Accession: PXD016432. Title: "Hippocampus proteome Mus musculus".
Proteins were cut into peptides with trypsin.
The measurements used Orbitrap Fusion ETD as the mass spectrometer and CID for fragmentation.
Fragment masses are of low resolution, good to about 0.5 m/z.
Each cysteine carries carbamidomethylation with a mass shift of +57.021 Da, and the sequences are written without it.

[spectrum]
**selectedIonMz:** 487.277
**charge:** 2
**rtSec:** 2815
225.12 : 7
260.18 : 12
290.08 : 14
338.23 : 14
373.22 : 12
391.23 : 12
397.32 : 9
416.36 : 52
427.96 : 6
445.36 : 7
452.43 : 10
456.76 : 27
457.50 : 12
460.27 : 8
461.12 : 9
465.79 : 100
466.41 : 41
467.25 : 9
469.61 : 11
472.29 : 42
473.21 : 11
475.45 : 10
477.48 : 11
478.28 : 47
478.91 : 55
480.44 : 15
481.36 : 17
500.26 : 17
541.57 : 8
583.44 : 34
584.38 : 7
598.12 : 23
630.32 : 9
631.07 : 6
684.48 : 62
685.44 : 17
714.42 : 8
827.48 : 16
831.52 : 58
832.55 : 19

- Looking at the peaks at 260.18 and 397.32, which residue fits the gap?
  The residue matching the gap of 137.14 is histidine (H), residue mass 137.06.

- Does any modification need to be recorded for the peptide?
  Yes, as follows: carbamylation on the N-terminus.

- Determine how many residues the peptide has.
  The peptide is 8 residues long.

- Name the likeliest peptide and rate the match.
  [+43.0058]-VFTVSHIK
Certainty: 85%

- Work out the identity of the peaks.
  y2 at 260.18, b2 at 290.08, b3-18 at 373.22, b3 at 391.23, y3 at 397.32, y7^2+ at 416.36, b4-18 at 472.29, b4-18 M+1 at 473.21, parent-18^2+ at 478.28, y5 at 583.44, y5 M+1 at 584.38, y6 at 684.48, y6 M+1 at 685.44, b6 at 714.42, b7 at 827.48, y7 at 831.52, y7 M+1 at 832.55

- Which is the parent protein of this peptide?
  Synaptic vesicle glycoprotein 2B (Sv2b, Q8BG39), residues 334 to 341.

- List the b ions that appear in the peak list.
  b2, b3, b6 and b7.